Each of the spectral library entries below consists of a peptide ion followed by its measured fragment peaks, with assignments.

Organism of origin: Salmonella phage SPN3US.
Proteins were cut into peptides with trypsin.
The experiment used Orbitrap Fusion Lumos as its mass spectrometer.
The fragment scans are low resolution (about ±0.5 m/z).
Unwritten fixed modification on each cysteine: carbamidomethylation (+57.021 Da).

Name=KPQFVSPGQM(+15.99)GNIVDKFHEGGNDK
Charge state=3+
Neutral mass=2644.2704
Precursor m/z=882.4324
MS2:
	[110.04, 15] "immonium H"
	[129.07, 56] "y1-H2O"
	[147.17, 21] "y1"
	[157.12, 23]
	[169.11, 15]
	[175.05, 20]
	[185.16, 25]
	[186.13, 14]
	[200.18, 29]
	[226.11, 100] "b2"
	[244.22, 18]
	[249.06, 26]
	[262.13, 14] "y2"
	[276.14, 15]
	[283.10, 22]
	[285.11, 16]
	[336.19, 21] "b3-H2O"
	[340.20, 16]
	[353.06, 14]
	[354.17, 26] "b3"
	[371.30, 14]
	[373.11, 44]
	[384.16, 18]
	[385.27, 19]
	[414.20, 24]
	[415.18, 21]
	[433.30, 14] "y4"
	[466.21, 17]
	[472.22, 14] "y5-H2O"
	[473.23, 18] "y5-NH3 or a4"
	[490.27, 35] "y5"
	[501.11, 17] "b4"
	[516.23, 15] "y9²⁺"
	[542.18, 16]
	[550.08, 21]
	[559.31, 16]
	[589.51, 15]
	[600.21, 30] "b5"
	[601.21, 30]
	[612.52, 17]
	[619.26, 33] "y6"
	[669.35, 26] "b6-H2O"
	[687.41, 52] "b6"
	[688.43, 18] "b6 iso1"
	[753.97, 17]
	[756.38, 51] "y7"
	[775.67, 16]
	[818.43, 14]
	[838.19, 29]
	[860.49, 17]
	[861.45, 19]
	[864.45, 22]
	[873.46, 16]
	[874.29, 17]
	[903.36, 29] "y8"
	[904.31, 16] "y8 iso1"
	[969.42, 16] "b9"
	[980.16, 23] "y18²⁺"
	[991.58, 21]
	[1008.40, 14]
	[1009.37, 16]
	[1031.40, 25] "y9"
	[1146.40, 20] "y10"
	[1245.49, 18] "y11"
$$$$
Match confidence: high

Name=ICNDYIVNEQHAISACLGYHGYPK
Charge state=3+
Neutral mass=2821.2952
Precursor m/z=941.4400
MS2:
	[110.05, 82] "immonium H"
	[129.09, 75] "y1-H2O"
	[130.10, 25]
	[131.14, 88]
	[133.03, 31]
	[136.12, 52] "immonium Y"
	[147.12, 35] "y1"
	[157.10, 33]
	[169.16, 27]
	[175.13, 28]
	[213.09, 29]
	[227.12, 26] "y2-NH3"
	[228.16, 25]
	[230.08, 44]
	[244.14, 77] "y2"
	[245.06, 31]
	[246.15, 44] "a2"
	[257.04, 46]
	[258.16, 50]
	[274.10, 100] "b2"
	[275.12, 52]
	[276.13, 30]
	[277.29, 26]
	[297.18, 24]
	[358.18, 34]
	[372.15, 33]
	[373.07, 34]
	[373.99, 25]
	[375.20, 29]
	[376.18, 37]
	[377.23, 46]
	[390.09, 78]
	[391.11, 24]
	[393.11, 70]
	[407.22, 24] "y3"
	[464.28, 53] "y4"
	[471.24, 52]
	[472.14, 24]
	[473.20, 30]
	[503.15, 32] "b4"
	[506.19, 43]
	[508.15, 39]
	[509.20, 24]
	[525.14, 25]
	[536.20, 46]
	[553.16, 41]
	[555.31, 32]
	[564.25, 41]
	[580.18, 28]
	[601.31, 62] "y5"
	[621.16, 27]
	[663.35, 29]
	[666.10, 27] "b5"
	[679.29, 27]
	[734.40, 28]
	[787.46, 24] "y14²⁺"
	[792.29, 41]
	[821.35, 26] "y7"
	[932.67, 26]
	[973.04, 43] "y17²⁺"
	[1015.48, 26]
	[1022.58, 45] "y18²⁺"
	[1079.48, 24] "y19²⁺"
	[1252.38, 33] "y11"
$$$$
Match confidence: high